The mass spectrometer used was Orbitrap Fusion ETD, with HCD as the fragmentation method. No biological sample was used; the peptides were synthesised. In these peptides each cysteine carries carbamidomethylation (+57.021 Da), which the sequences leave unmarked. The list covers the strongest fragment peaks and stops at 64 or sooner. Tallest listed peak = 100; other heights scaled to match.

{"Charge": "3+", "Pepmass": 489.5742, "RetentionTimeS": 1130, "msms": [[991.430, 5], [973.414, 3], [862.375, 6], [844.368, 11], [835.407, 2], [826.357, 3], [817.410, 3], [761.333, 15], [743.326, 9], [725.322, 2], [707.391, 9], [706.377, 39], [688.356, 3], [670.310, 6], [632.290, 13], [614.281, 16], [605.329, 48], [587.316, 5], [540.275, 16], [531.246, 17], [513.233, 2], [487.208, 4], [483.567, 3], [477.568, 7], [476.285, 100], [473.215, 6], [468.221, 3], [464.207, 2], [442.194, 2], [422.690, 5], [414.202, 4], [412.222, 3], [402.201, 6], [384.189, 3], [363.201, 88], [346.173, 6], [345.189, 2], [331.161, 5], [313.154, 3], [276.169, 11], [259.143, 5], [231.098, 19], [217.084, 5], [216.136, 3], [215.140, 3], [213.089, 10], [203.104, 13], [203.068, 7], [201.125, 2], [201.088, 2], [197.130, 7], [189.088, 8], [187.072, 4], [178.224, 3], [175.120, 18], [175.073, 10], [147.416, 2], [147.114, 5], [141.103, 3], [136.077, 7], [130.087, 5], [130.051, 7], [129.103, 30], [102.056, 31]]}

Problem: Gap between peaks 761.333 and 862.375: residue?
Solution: That is a gap of 101.042, so it matches threonine (T) (residue mass 101.048).

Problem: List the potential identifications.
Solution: DSKAETETEISTR, 0.99

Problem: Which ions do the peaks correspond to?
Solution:
175.120	y1
276.169	y2
363.201	y3
476.285	y4
605.329	y5
706.377	y6
835.407	y7
203.068	b2
331.161	b3
402.201	b4
531.246	b5
632.290	b6
761.333	b7
862.375	b8
991.430	b9
259.143	y2-17
345.189	y3-18
346.173	y3-17
587.316	y5-18
688.356	y6-18
817.410	y7-18
313.154	b3-18
384.189	b4-18
513.233	b5-18
614.281	b6-18
743.326	b7-18
844.368	b8-18
422.690	b8-18(2+)
973.414	b9-18
487.208	b9-18(2+)
175.073	a2
483.567	precursor-18(3+)
189.088	ST internal
201.088	AE internal
201.125	IS internal
203.104	ET-28 internal
213.089	ET-18 internal
216.136	SK internal
231.098	ET internal
102.056	E immonium
707.391	y6+i

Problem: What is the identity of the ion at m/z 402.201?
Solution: m/z: 402.201 | Ion: b4 | Description: the first 4 residues (DSKA), charge 1+

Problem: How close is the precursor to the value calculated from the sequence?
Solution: By calculation the m/z is 489.5705, which means an error of +7.6 ppm.

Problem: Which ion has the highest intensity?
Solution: The peak at m/z 476.285 belongs to y4, i.e. the last 4 residues (ISTR), charge 1+.

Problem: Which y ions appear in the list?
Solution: y1, y2, y3, y4, y5, y6 and y7.